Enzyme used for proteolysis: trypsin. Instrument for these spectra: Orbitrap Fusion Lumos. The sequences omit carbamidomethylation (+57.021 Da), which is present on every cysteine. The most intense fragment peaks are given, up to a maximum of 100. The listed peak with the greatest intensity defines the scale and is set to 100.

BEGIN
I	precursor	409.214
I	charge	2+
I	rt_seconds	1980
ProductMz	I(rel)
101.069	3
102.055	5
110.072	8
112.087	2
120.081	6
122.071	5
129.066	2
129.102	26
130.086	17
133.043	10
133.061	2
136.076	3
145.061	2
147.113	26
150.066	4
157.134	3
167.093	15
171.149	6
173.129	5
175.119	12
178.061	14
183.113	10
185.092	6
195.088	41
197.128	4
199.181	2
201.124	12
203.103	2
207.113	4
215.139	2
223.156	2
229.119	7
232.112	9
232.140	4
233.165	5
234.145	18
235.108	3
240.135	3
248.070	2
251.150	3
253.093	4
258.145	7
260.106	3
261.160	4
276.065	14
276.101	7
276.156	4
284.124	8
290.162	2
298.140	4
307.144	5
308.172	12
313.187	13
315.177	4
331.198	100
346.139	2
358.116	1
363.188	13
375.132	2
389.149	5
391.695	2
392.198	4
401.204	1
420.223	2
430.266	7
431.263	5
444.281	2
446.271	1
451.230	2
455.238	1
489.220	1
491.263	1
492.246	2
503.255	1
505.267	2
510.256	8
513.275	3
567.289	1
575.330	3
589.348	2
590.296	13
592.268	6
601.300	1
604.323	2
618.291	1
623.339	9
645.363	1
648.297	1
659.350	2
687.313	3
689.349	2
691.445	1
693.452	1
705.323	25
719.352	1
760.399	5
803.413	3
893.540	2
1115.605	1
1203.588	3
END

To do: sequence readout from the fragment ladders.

The precursor m/z of 409.214 at charge 2+ translates to a neutral mass of 816.413 Da.

The y series is read from the C-terminus and starts from water plus a proton (19.018):
y1 147.113: +128.095 = K
y2 276.156: +129.043 = E
y3 363.188: +87.032 = S
y4 510.256: +147.068 = F
y5 623.339: +113.083 = L/I
y6 760.399: +137.060 = H
Intact peptide (MH+) less the final y ion: 57.02 = G

b series, reading in from the N-terminus, initial value a proton (1.007):
b2 195.088: +194.081 = possibly G + H (order not shown)
b3 308.172: +113.084 = L/I
b4 455.238: +147.066 = F
The last b ion falls 344.17 short of MH+ minus water, which corresponds to an unread stretch

Calculated mass 816.413 Da; matched peptide GHLFSEK. Caveat: nothing in these steps tells L from I.

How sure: secure, 99%
Ions assigned: [(195.088, "b2+"), (147.113, "y1+"), (129.102, "y1-H2O+"), (130.086, "y1-NH3+"), (167.093, "a2+"), (363.188, "y3+"), (308.172, "b3+"), (623.339, "y5+"), (110.072, "Imm-H"), (510.256, "y4+"), (258.145, "y2-H2O+"), (120.081, "Imm-F"), (102.055, "Imm-E"), (760.399, "y6+"), (276.156, "y2+"), (290.162, "b3-H2O+"), (492.246, "y4-H2O+"), (455.238, "b4+")]
Probable second peptide in the scan: LDCVPSK, 2+, precursor 409.71. Ions: b2+ 229.119, y2+ 234.145, y3+ 331.198, b3+ 389.149, y4+ 430.266, y5+ 590.296, y6+ 705.323